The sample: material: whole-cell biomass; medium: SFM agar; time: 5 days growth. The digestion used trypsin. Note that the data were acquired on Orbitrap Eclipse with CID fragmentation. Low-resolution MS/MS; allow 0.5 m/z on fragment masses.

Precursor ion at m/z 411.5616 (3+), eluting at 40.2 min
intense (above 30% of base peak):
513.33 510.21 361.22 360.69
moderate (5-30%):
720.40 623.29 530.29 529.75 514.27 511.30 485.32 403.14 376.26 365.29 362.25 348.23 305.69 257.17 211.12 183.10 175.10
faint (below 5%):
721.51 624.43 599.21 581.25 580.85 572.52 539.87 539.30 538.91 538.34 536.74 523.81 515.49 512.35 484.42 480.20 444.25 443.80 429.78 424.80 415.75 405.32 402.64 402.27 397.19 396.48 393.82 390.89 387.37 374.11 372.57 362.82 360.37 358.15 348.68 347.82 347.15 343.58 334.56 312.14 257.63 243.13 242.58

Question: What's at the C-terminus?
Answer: Residue: arginine (R).

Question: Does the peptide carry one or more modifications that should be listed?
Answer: Yes: a TMTpro tag on the N-terminus.

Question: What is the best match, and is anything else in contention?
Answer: [+304.2071]-AHPLYGDR (confidence 0.99)

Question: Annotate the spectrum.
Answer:
360.69 y6++
513.33 b2
510.21 y4
348.23 a1
376.26 b1
529.75 b7++
514.27 b2 iso1
720.40 y6
623.29 y5
511.30 y4 iso1
175.10 y1
485.32 a2
347.15 y3
443.80 b5++
312.14 y5++
624.43 y5 iso1
721.51 y6 iso1

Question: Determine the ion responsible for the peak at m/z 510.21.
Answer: The ion y4 gives the peak at m/z 510.21; it corresponds to the last 4 residues (YGDR), charge 1+.

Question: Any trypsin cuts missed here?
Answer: None were missed.

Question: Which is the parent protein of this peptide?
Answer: Ferredoxin reductase (KY5_2526c, A0A291Q7Y9), residues 294 to 301.

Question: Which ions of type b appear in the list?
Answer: b1, b2, b5 and b7.